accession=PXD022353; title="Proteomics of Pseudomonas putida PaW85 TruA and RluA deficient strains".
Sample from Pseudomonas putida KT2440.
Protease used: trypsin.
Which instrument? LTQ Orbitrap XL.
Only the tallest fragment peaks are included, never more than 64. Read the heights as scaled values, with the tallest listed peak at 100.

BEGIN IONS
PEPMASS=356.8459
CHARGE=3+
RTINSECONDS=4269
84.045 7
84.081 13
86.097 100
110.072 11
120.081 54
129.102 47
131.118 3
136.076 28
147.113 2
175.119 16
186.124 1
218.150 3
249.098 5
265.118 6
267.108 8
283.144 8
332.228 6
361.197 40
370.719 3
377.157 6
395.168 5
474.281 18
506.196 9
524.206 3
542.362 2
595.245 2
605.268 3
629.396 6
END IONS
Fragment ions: 84.045 E-18 immonium, 86.097 L/I immonium, 110.072 H immonium, 175.119 y1, 249.098 b2-18, 267.108 b2, 361.197 y2, 377.157 b3-18, 395.168 b3, 474.281 y3, 506.196 b4-18, 524.206 b4, 595.245 b5
Proposed peptide: EHQEALWR
Estimated confidence: 99%
Modifications: none
Elemental formula: C47H69N15O14
Monoisotopic mass: 1067.5148 Da
Intensity explained: 55%
Cleavages seen: 6 of 7
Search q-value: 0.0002